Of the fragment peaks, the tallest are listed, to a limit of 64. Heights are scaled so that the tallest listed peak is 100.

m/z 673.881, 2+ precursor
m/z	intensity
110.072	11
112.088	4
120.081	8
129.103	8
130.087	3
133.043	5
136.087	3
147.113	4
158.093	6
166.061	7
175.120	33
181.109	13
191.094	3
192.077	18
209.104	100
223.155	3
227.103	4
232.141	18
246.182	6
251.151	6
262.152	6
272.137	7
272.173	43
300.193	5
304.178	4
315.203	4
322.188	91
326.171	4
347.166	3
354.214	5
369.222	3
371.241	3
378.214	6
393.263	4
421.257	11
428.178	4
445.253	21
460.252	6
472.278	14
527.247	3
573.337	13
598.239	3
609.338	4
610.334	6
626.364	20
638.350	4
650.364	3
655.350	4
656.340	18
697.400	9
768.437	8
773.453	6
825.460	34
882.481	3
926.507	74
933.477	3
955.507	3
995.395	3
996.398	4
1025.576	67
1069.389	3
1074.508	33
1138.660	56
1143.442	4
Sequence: AHLVTGAAPGTPVR (confidence 0.99)
Modifications: none; Chemical formula: C59H99N19O17; Calculated monoisotopic mass: 1345.7466 Da; Explained intensity: 64%; Backbone bonds with an ion: 9 of 13; Protein's organism: Streptomyces rimosus; Neutral mass: 1345.747 Da; Order taken from the database: A1-H2, P9-T11, P12-V13
Fragment ions:
110.072	11	H immonium
112.088	4	R-NH3 immonium
120.081	8	?
129.103	8	?
130.087	3	?
133.043	5	?
136.087	3	?
147.113	4	?
158.093	6	y1-NH3
166.061	7	?
175.120	33	y1
181.109	13	a2
191.094	3	b2-H2O
192.077	18	?
209.104	100	b2
223.155	3	internal HL-CO
227.103	4	?
232.141	18	?
246.182	6	?
251.151	6	internal HL
262.152	6	?
272.137	7	?
272.173	43	?
300.193	5	?
304.178	4	b3-H2O
315.203	4	?
322.188	91	b3
326.171	4	?
347.166	3	?
354.214	5	y3-NH3
369.222	3	?
371.241	3	y3
378.214	6	?
393.263	4	a4
421.257	11	b4
428.178	4	?
445.253	21	?
460.252	6	?
472.278	14	?
527.247	3	?
573.337	13	?
598.239	3	?
609.338	4	y6-NH3
610.334	6	?
626.364	20	y6
638.350	4	?
650.364	3	b7
655.350	4	?
656.340	18	?
697.400	9	y7
768.437	8	y8
773.453	6	?
825.460	34	y9
882.481	3	?
926.507	74	y10
933.477	3	?
955.507	3	?
995.395	3	?
996.398	4	?
1025.576	67	y11
1069.389	3	?
1074.508	33	?
1138.660	56	y12
1143.442	4	?

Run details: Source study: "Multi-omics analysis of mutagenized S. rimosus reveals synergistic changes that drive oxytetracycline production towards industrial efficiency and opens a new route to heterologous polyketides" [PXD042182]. Taxonomy: Streptomyces rimosus subsp. rimosus. Recorded for this sample: material: cells. Digested with trypsin. The data come from Q Exactive HF. Processing: isotope clusters collapsed and converted to charge 1; other peaks left as measured.